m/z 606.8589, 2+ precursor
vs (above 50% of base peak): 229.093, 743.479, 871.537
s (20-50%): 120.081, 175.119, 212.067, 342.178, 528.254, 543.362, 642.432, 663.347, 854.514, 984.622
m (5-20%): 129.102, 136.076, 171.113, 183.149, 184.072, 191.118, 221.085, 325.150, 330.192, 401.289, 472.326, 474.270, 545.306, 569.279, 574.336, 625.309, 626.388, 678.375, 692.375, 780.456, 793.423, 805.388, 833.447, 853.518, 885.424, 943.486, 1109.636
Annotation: int VA 171.113, y(1) 175.119, b(2)-NH3 212.067, b(2) 229.093, b(3)-NH3 325.150, b(3) 342.178, y(3) 401.289, y(4) 472.326, y(5) 543.362, y(6) 642.432, y(7) 743.479, y(8)-NH3 854.514, y(8) 871.537, y(9) 984.622
Candidate peptides:
#1 NNLQTVAALLR | near certain, 99%
Modified residues: none
Precursor mass error: +3.8 ppm
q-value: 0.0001
From protein: Sensor histidine kinase PdtaS (pdtaS, P9WGL5)
Measured neutral mass: 1211.703 Da
Likely interfering peptide: RAQGDPPYVAVPYLDR, charge 3, m/z 606.32; its peaks: b(5) 528.254, b(6) 625.309, y(5) 663.347, b(8) 885.424

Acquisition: Sample from Mycobacterium tuberculosis H37Rv. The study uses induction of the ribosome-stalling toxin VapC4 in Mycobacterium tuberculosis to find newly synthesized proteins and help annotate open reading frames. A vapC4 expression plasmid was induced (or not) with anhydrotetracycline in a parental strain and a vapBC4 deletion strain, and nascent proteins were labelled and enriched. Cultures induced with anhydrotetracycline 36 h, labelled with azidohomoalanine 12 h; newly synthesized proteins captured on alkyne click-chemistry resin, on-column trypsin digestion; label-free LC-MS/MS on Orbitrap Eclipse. Proteins were proteolysed with trypsin. Mass spectrometer: Orbitrap Eclipse.